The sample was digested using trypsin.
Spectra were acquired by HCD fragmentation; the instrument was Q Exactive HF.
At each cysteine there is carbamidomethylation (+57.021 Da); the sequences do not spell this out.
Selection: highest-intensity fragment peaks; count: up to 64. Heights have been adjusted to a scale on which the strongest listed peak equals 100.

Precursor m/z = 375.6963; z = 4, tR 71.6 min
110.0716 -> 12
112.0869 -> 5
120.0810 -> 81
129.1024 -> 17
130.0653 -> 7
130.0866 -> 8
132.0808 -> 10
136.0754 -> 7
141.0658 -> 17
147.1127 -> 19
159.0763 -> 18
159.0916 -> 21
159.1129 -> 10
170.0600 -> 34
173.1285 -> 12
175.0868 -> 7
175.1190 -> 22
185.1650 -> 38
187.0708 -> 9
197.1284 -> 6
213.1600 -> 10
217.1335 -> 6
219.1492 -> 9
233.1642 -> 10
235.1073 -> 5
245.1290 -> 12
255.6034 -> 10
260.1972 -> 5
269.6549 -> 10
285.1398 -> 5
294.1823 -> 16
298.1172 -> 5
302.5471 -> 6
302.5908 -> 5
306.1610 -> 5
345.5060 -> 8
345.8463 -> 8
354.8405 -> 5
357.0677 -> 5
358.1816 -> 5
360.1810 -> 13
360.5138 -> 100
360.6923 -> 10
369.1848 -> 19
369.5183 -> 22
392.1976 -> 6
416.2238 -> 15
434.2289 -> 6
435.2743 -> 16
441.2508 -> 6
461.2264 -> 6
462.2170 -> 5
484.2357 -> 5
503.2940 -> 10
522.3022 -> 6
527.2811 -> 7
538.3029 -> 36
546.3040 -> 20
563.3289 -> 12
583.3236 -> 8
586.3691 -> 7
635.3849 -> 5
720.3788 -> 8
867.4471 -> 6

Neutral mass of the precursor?
1498.756 Da, i.e. (m/z − 1.00728) × 4.

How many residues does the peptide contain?
Number of residues: 13.

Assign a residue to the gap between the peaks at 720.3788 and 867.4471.
A residue mass of 147.0684, that of phenylalanine (F), matches the observed gap of 147.0683.

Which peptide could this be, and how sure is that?
GEIFSVFHGEHLK
Estimated probability: 99%
Not ruled out: none found

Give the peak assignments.
  120.0810 immonium F
  147.1127 y1
  159.0763 a2
  129.1024 y1-H2O
  110.0716 immonium H
  360.6923 y6^2+
  187.0708 b2
  583.3236 y5
  720.3788 y6
  130.0866 y1-NH3
  527.2811 y9^2+
  434.2289 y7^2+
  867.4471 y7
  260.1972 y2

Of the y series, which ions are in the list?
y1, y2, y5, y6, y7 and y9.

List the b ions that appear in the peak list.
b2.